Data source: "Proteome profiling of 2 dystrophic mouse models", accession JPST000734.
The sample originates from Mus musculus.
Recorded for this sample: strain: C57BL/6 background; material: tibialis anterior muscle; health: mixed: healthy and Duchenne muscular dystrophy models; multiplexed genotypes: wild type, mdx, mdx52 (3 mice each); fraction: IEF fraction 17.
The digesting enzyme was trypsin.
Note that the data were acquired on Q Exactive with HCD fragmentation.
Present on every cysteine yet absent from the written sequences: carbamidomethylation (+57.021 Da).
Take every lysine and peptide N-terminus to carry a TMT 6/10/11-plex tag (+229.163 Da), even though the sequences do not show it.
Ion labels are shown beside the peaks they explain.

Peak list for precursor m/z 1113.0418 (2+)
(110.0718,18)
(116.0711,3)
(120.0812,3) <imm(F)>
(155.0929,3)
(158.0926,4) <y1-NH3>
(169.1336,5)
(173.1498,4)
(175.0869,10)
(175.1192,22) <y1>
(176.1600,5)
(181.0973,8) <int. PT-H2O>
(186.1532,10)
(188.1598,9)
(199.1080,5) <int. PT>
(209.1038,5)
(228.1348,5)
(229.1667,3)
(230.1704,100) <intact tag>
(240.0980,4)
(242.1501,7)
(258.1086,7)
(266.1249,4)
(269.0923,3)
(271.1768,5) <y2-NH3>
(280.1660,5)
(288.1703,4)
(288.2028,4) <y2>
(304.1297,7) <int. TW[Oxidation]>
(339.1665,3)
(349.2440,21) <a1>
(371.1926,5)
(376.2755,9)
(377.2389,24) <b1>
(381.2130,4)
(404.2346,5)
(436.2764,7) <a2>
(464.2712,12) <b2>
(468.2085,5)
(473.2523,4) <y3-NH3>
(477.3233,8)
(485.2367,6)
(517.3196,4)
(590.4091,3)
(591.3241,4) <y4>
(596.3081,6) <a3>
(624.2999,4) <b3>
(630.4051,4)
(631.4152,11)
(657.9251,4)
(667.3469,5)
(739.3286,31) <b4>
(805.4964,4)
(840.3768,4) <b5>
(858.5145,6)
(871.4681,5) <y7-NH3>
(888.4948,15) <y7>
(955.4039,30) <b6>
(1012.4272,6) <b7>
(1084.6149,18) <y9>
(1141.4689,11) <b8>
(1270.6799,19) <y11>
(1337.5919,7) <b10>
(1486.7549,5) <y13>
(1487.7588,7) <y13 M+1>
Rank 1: FSCDTDGEPVPTVTW[Oxidation]LR
Reliability: 75%
Alternative assignments: none
Precursor neutral mass: 2224.069 Da